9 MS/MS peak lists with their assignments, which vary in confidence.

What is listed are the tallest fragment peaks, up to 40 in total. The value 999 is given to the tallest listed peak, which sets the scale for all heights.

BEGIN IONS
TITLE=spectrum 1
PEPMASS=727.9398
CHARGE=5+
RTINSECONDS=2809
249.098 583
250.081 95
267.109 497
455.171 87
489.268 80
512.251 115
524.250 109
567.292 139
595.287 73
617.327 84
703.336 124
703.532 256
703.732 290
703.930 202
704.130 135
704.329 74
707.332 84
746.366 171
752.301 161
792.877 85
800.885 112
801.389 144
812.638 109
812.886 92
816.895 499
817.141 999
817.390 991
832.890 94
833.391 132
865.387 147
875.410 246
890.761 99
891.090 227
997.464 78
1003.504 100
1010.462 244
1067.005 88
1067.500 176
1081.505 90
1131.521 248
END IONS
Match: EHPWEVM[Carbamidomethyl]PDLYFYRDPEEIEKEEQAAAEK [less likely, 15%] or EHPWE[Carbamidomethyl]VMPDLYFYRDPEEIEKEEQAAAEK [less likely, 5%] or EHPWEVMPD[Carbamidomethyl]LYFYRDPEEIEKEEQAAAEK [less likely, 5%] or EHPWEVMPDLYFYRD[Carbamidomethyl]PEEIEKEEQAAAEK [less likely, 5%] or something else [more likely than not, 70%]
Positional isomers that this scan does not fully resolve.
Fragment ions (top candidate): y(5) 489.268, y(6) 617.327, y(7) 746.366, y(8) 875.410, y(9) 1003.504, y(14)++ 800.885, y(22)+++ 890.761, b(2) 267.109, b(17)++ 1131.521, b(2)-H2O 249.098, internal PWEV 512.251, y(14)++ isotope 801.389, y(22)+++ isotope 891.090

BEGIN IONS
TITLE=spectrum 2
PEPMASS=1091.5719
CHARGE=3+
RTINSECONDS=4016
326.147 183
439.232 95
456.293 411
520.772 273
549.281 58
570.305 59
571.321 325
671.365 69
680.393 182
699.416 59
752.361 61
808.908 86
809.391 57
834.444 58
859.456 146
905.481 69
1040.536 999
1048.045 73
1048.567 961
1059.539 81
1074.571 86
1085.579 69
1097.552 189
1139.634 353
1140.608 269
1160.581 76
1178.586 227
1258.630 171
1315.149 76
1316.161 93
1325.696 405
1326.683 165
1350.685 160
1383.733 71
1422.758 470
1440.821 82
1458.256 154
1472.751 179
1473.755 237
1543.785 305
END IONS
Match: [Carbamidomethyl]-ISGIKDFSWSPGGNIIAFWVPEDKDIPAR [less likely, 15%] or ISGIK[Carbamidomethyl]DFSWSPGGNIIAFWVPEDKDIPAR [less likely, 10%] or ISGIKD[Carbamidomethyl]FSWSPGGNIIAFWVPEDKDIPAR [less likely, 5%] or something else [more likely than not, 70%]
Positional isomers that this scan does not fully resolve.
Fragment ions (top candidate): y(4) 456.293, y(5) 571.321, y(6) 699.416, y(9) 1040.536, y(9)++ 520.772, y(10)++ 570.305, y(11) 1325.696, y(12) 1472.751, y(13) 1543.785, y(19)++ 1048.045, b(6) 671.365, b(8) 905.481, b(10) 1178.586, b(14)++ 752.361, b(15)++ 808.908, b(10)-H2O 1160.581, internal PGGN 326.147, internal PGGNI 439.232, y(12) isotope 1473.755

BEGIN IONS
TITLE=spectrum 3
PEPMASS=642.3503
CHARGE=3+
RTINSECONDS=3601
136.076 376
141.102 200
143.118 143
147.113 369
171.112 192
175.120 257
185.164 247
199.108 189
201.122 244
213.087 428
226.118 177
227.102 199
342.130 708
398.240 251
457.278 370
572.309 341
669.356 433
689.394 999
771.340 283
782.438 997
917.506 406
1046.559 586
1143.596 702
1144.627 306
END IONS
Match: SKGLAPDLPEDLYH[Oxidation]LIK [less likely, 35%] or something else [more likely than not, 65%]
Fragment ions: y(1) 147.113, y(5) 689.394, y(7) 917.506, y(8) 1046.559, y(9) 1143.596, y(9)++ 572.309, b(5) 457.278, b(7) 669.356, b(8) 782.438, b(2)-NH3 199.108, internal GL-CO 143.118, internal GL 171.112, internal PD 213.087, internal PE 227.102, internal PED 342.130, imm(Y) 136.076

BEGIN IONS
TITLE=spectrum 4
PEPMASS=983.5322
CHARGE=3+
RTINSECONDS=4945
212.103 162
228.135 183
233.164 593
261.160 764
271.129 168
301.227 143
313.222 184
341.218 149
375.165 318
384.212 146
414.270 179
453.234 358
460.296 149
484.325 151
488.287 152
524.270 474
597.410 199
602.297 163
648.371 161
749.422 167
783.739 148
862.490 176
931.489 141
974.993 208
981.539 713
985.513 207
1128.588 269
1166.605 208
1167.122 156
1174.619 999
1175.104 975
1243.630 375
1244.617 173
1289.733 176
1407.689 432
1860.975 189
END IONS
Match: LFIGGLPNYLNDDQVK[Carbamidomethyl]ELLTSFGPLK [less likely, 25%] or LFIGGLPNYLNDDQVKE[Carbamidomethyl]LLTSFGPLK [less likely, 10%] or something else [more likely than not, 65%]
Positional isomers that this scan does not fully resolve.
Fragment ions (top candidate): y(4) 414.270, y(6) 648.371, y(7) 749.422, y(8) 862.490, y(11) 1289.733, y(16) 1860.975, y(20)++ 1174.619, b(2) 261.160, b(5) 488.287, a(2) 233.164, a(5) 460.296, internal IGG 228.135, internal IGGL 341.218, internal PNY 375.165, internal PNYLN 602.297

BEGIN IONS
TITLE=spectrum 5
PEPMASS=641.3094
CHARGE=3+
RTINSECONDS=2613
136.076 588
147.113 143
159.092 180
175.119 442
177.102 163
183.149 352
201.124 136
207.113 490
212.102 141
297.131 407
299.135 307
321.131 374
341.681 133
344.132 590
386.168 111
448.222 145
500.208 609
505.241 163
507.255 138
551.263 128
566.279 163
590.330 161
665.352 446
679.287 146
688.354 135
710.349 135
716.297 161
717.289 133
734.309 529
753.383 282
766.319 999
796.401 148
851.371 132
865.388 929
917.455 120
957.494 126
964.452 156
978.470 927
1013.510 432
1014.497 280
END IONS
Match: FSPNSSNPIIVSC[Propionamide]GWDK [highly likely, 90%]
Modifications: propionamide on C13; Precursor mass error: +1.2 ppm; Species: Homo sapiens
Fragment ions: y(1) 147.113, y(3) 448.222, y(4) 505.241, y(5) 679.287, y(6) 766.319, y(7) 865.388, y(8) 978.470, b(7) 734.309, b(7)-H2O 716.297, b(7)-NH3 717.289, a(2) 207.113, internal PN 212.102, internal SPN 299.135, internal SPNS 386.168, internal PNSSN 500.208, imm(W) 159.092

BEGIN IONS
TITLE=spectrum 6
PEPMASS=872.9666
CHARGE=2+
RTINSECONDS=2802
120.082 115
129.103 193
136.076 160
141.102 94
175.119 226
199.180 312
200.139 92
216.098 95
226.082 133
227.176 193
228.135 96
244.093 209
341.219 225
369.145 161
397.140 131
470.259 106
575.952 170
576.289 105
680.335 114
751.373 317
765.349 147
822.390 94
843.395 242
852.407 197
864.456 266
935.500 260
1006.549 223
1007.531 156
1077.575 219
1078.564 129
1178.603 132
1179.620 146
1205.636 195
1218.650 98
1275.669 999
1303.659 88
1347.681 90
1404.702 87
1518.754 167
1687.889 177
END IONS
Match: IINEPTAAAIAYGLD[Carbamidomethyl]R [more likely than not, 70%] or something else [less likely, 30%]
Fragment ions: y(1) 175.119, y(5) 680.335, y(6) 751.373, y(7) 864.456, y(8) 935.500, y(10) 1077.575, y(11) 1178.603, y(12) 1275.669, y(13) 1404.702, y(14) 1518.754, b(2) 227.176, b(3) 341.219, b(4) 470.259, a(2) 199.180, internal IN-CO 200.139, internal NE-CO 216.098, internal NE-H2O 226.082, internal IN 228.135, internal NE 244.093, imm(Y) 136.076

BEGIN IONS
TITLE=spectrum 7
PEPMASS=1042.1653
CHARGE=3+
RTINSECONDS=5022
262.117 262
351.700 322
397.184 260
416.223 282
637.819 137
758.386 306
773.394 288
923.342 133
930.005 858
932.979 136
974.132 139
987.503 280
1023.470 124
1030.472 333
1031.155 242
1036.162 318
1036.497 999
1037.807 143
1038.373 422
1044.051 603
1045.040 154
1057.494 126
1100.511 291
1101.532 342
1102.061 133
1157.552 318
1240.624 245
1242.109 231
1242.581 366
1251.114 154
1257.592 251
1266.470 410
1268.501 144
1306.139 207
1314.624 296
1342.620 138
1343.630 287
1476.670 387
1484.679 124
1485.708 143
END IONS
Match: GFGYAEFEDLDSLLSALSLNEESLGNRR + a sodium ion in place of a proton (+21.982 Da) (site open) [about even, 40%] or something else [about even, 60%]
Fragment ions: y(6)++ 351.700, y(7)++ 416.223, y(11)++ 637.819, y(14)++ 773.394, y(17)++ 930.005, y(18)++ 987.503, y(19)++ 1044.051, y(26)+++ 974.132, b(3) 262.117, b(8) 923.342, b(9) 1038.373, b(11) 1266.470, y(9)-NH3 1057.494, y(11)-NH3 1257.592, y(21)-NH3++ 1157.552, y(23)-H2O++ 1306.139, precursor-H2O+++ 1036.162, precursor-NH3+++ 1036.497

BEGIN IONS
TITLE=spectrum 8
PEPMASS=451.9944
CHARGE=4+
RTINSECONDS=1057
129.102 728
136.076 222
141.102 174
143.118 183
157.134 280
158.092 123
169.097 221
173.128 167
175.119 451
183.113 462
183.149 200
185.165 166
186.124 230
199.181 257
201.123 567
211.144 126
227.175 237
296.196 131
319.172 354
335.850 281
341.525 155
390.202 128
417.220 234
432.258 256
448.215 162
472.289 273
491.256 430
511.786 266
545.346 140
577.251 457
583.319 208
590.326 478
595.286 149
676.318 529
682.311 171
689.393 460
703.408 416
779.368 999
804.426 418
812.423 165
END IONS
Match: [Carbamidomethyl]-AIKVEQATKPSFESGR [less likely, 30%] or something else [more likely than not, 70%]
Fragment ions: y(1) 175.119, y(3) 319.172, y(4) 448.215, y(5) 595.286, y(6) 682.311, y(7) 779.368, y(1)-NH3 158.092

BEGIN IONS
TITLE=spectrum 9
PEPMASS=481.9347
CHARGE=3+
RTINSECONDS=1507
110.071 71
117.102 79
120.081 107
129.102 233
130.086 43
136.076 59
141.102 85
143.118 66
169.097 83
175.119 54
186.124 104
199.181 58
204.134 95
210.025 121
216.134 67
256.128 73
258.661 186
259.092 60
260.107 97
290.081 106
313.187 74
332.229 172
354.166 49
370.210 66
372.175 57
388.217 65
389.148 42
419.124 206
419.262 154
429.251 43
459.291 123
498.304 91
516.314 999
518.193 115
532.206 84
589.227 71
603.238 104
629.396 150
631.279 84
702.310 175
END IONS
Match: VC[Carbamidomethyl]EEIAIIPSK[Carbamidomethyl]K [more likely than not, 65%] or VC[Carbamidomethyl]EEIAIIPSKK[Carbamidomethyl] [less likely, 5%] or something else [less likely, 30%]
Positional isomers that this scan does not fully resolve.
Fragment ions (top candidate): y(2) 332.229, y(3) 419.262, y(4) 516.314, y(4)++ 258.661, y(5) 629.396, b(2) 260.107, b(3) 389.148, b(4) 518.193, b(5) 631.279, b(6) 702.310, y(1)-H2O 129.102, y(1)-NH3 130.086, y(4)-H2O 498.304, internal EE 259.092, internal C[Carbamidomethyl]E 290.081, internal EEI-H2O 354.166, internal PSK[Carbamidomethyl] 370.210, internal EEI 372.175, internal C[Carbamidomethyl]EE 419.124, internal C[Carbamidomethyl]EEI 532.206

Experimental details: This sample is of Homo sapiens origin. The study asks how SIRT6 and the anaphase-promoting complex (APC/C) regulate each other during mitosis. HEK293T cells stably expressing FLAG-tagged SIRT6 or an empty vector were arrested in mitosis with paclitaxel, and anti-FLAG immunoprecipitates were analysed by affinity purification mass spectrometry to find SIRT6 interaction partners. Experimental condition: strain: HEK293T; material: cells; treatment: paclitaxel (mitotic arrest); time: mitosis; medium: DMEM with 10% fetal bovine serum; extract: anti-FLAG immunoprecipitation, in-gel digest. Protease used: trypsin. MS instrument: Q Exactive HF | fragmentation: HCD.